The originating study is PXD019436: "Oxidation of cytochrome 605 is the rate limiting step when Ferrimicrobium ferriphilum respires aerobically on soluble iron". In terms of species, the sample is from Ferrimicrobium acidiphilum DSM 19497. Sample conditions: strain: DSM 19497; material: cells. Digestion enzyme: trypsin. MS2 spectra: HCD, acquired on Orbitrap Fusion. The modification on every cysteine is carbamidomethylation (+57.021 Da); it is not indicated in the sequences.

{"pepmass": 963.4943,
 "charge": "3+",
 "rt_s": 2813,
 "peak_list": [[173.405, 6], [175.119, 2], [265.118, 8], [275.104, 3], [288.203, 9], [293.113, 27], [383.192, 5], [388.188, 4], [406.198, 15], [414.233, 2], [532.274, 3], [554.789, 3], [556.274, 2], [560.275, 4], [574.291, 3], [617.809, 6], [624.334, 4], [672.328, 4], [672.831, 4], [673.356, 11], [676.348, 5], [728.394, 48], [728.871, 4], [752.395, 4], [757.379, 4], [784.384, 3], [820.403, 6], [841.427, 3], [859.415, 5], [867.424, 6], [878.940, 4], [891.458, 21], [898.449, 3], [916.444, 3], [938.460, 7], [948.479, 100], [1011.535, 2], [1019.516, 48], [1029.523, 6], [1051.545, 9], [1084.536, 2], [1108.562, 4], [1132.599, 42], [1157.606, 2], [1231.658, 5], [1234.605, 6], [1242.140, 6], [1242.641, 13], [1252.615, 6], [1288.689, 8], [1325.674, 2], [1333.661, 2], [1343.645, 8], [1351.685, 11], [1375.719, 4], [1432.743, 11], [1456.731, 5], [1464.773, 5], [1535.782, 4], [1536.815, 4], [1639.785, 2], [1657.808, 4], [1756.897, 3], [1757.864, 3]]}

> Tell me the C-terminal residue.
Arginine, symbol R.

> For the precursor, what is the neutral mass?
The expression (m/z − 1.00728) × 3 evaluates to 2887.461 Da.

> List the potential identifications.
EYIPAVDAGIQDALGSGVLAGYPVEDLR
Probability: 0.99

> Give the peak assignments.
175.12: y(1), 288.20: y(2), 532.27: y(4), 728.39: y(6), 891.46: y(7), 948.48: y(8), 1019.52: y(9), 1132.60: y(10), 1231.66: y(11), 1288.69: y(12), 1375.72: y(13), 1432.74: y(14), 1108.56: y(22)++, 1242.14: y(25)++, 293.11: b(2), 406.20: b(3), 574.29: b(5), 673.36: b(6), 859.42: b(8), 916.44: b(9), 1029.52: b(10), 1343.65: b(13), 1456.73: b(14), 1657.81: b(17), 275.10: b(2)-H2O, 388.19: b(3)-H2O, 556.27: b(5)-H2O, 1639.79: b(17)-H2O, 265.12: a(2), 383.19: PAVD internal, 1242.64: y(25)++ M+1